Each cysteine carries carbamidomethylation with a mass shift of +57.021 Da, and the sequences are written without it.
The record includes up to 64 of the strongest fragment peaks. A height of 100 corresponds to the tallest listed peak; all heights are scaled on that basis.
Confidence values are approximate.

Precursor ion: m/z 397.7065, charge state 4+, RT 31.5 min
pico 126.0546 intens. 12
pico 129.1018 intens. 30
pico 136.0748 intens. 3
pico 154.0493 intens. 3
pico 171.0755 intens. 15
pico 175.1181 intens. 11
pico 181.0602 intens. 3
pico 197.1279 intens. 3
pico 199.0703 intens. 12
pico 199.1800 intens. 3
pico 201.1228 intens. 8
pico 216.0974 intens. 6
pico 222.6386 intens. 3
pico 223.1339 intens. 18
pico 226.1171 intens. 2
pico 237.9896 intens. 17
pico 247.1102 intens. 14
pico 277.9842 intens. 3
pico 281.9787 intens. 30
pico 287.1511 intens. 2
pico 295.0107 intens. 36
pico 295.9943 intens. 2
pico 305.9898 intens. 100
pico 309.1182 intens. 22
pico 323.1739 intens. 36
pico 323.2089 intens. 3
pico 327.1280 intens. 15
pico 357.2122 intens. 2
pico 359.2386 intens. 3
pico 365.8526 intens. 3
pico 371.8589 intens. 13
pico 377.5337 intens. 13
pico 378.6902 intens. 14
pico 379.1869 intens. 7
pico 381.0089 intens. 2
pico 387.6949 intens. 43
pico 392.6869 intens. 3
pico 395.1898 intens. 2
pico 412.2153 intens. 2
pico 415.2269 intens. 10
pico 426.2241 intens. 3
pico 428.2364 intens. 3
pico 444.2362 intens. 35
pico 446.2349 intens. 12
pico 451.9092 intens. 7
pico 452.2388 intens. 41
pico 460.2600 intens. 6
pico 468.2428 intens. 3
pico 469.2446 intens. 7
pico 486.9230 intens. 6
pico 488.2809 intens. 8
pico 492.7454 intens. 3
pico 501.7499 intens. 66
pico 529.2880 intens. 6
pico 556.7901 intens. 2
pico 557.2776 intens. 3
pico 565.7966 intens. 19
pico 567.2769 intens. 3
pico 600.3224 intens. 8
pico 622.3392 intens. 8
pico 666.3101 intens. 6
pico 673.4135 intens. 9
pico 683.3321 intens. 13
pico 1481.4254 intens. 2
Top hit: ESQLKDLEAENRR, 0.99
Modifications: none
Share of listed intensity explained: 42%
Bonds covered: 9 of 12
Organism: Homo sapiens
Precursor neutral mass: 1586.797 Da
Order taken from the database: S2-Q3, A9-E10, N11-R12
Explained peaks: 175.1181 = y1, 223.1339 = y3(2+), 323.1739 = y5(2+), 387.6949 = y6(2+), 444.2362 = y7(2+), 501.7499 = y8(2+), 565.7966 = y9(2+), 377.5337 = y9(3+), 622.3392 = y10(2+), 415.2269 = y10(3+), 486.9230 = y12(3+), 428.2364 = y3-17, 557.2776 = y4-17, 378.6902 = y6-18(2+), 492.7454 = y8-18(2+), 556.7901 = y9-18(2+), 199.0703 = b2-18, 327.1280 = b3-18, 683.3321 = b6-18, 216.0974 = int SQ, 357.2122 = int LKD

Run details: Sample: Homo sapiens. Protein cleavage by trypsin. Fragmentation by HCD.